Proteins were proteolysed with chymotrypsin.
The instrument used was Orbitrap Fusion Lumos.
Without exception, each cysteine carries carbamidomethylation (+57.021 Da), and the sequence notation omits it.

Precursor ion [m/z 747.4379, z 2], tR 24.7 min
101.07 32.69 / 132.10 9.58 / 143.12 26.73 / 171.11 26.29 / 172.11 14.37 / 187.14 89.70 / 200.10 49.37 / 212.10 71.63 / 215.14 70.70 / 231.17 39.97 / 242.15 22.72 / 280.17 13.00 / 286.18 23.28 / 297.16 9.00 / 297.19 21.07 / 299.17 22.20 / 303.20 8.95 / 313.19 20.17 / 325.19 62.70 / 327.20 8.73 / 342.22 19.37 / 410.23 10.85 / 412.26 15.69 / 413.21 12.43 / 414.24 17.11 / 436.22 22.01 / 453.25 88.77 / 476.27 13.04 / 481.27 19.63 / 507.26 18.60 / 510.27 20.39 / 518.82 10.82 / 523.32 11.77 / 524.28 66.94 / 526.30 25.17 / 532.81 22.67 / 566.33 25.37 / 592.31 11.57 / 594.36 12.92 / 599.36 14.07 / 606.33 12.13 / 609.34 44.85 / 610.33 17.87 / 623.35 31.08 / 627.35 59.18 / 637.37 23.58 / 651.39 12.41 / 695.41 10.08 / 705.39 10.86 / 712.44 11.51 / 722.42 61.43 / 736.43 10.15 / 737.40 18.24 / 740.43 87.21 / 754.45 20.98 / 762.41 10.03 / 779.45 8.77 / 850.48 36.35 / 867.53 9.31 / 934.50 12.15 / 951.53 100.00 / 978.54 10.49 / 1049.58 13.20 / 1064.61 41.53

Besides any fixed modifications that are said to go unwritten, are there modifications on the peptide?
No modifications to list.

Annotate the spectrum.
imm(Q) 101.07 | y1+ 132.10 | internal AV-CO 143.12 | internal AV 171.11 | internal AQ-CO 172.11 | a2+ 187.14 | internal AQ 200.10 | internal PN 212.10 | b2+ 215.14 | y2+ 231.17 | internal IQ 242.15 | b3+ 286.18 | internal QAV 299.17 | internal IAQ 313.19 | internal LPN 325.19 | internal GGVL 327.20 | y4-H2O+ 412.26 | b4+ 414.24 | b5-H2O+ 453.25 | b6-H2O+ 510.27 | internal PNIQA 524.28 | a7+ 599.36 | b7-H2O+ 609.34 | internal PNIQAV 623.35 | b7+ 627.35 | a8+ 712.44 | b8-H2O+ 722.42 | b8+ 740.43 | y7+ 754.45 | y8+ 867.53 | b10-NH3+ 934.50 | b10+ 951.53 | b11+ 1064.61

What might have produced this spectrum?
TIAQGGVLPNIQAVL
Conf.: firm, 99%

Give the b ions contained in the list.
b2, b3, b4, b7, b8, b10 and b11.

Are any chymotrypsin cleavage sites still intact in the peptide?
No.

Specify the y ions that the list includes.
y1, y2, y7 and y8.

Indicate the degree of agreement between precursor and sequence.
With a calculated m/z of 747.4379, the error comes to -0.1 ppm.